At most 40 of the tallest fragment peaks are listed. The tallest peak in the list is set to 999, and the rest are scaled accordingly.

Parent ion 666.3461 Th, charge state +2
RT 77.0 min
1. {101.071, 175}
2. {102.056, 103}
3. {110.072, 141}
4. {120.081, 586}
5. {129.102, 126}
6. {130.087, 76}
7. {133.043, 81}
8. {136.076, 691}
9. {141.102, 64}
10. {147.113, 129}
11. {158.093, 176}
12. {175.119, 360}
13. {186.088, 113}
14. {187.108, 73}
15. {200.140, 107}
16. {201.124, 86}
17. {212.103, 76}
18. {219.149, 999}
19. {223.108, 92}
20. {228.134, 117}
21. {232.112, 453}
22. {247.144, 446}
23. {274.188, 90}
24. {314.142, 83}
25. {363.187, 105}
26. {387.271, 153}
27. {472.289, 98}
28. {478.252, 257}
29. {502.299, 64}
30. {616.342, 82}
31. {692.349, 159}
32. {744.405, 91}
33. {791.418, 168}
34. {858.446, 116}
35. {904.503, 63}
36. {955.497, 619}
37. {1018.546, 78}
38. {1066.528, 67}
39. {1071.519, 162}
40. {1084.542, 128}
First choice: NAQNLVTDISEK
Estimated probability: 90%
PTMs: none | Formula: C55H94N16O22 | Theoretical neutral mass: 1330.6729 Da | Precursor mass error: +3.6 ppm | Intensity explained: 19% | Bond coverage: 7 of 11 | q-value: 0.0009 | Precursor neutral mass: 1330.678 Da | Termini: one end was not made by the enzyme | Residues the ladder does not order: N1-A2, T7-I9, S10-E11
Peak assignments:
| m/z | ion |
|---|---|
| 147.11 | y1 +K |
| 363.19 | y3 +SE |
| 692.35 | y6 +TDI |
| 791.42 | y7 +V |
| 904.50 | y8 +L |
| 1018.55 | y9 +N |
| 186.09 | b2 +NA |
| 129.10 | y1-H2O |
| 130.09 | y1-NH3 |
| 158.09 | a2 |
| 101.07 | immonium Q |
| 102.06 | immonium E |
Probably co-isolated: FVEPNQNDLVR, 2+, precursor 665.84. Ions: y1 175.12, b2 247.14, y2 274.19, y3 387.27, y4 502.30, y5 616.34, y6 744.41, y7 858.45, y8 955.50, y9 1084.54

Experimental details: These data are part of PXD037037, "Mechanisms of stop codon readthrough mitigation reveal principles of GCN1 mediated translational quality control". Species listed for the study: Caenorhabditis elegans and Homo sapiens. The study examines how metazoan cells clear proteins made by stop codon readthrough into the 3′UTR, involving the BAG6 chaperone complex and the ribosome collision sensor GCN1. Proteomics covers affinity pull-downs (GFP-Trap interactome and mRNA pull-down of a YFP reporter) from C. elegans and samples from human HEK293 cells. Enzyme: trypsin. Precursors were fragmented using HCD; instrument: Q Exactive HF.